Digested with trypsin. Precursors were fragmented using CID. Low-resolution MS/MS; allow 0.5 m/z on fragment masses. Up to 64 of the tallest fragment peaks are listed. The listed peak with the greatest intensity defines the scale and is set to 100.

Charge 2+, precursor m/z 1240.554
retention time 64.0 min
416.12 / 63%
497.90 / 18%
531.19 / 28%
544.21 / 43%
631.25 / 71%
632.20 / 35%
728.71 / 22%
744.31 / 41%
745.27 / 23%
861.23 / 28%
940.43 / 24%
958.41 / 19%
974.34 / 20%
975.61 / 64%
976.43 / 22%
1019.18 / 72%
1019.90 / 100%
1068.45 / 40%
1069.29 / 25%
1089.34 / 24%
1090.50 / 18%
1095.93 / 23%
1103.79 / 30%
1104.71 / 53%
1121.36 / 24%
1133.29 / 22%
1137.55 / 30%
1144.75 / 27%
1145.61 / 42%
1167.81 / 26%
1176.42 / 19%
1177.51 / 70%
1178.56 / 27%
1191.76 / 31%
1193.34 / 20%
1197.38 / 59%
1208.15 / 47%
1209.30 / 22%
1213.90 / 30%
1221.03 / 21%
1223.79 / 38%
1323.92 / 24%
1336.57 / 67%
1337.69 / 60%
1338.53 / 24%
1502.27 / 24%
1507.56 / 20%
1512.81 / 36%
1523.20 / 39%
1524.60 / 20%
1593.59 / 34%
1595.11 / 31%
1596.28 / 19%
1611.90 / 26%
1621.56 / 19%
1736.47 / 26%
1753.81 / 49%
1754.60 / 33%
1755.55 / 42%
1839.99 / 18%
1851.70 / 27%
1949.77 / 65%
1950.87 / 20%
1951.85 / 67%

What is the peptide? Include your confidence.
1. C[Carbamidomethyl]LAVSPVC[Carbamidomethyl]AWC[Carbamidomethyl]SDETLSQGSPR [firm]

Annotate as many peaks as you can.
416.12 = y4, 531.19 = b5, 544.21 = y5, 631.25 = y6, 632.20 = y6 M+1, 744.31 = y7, 745.27 = y7 M+1, 940.43 = b9-H2O, 958.41 = b9, 974.34 = y9, 975.61 = y17++, 1019.18 = y18++, 1068.45 = y19++, 1089.34 = y10, 1090.50 = y10 M+1, 1103.79 = y20++, 1176.42 = y11, 1336.57 = y12, 1337.69 = y12 M+1, 1593.59 = y14, 1753.81 = y15, 1949.77 = y17, 1950.87 = y17 M+1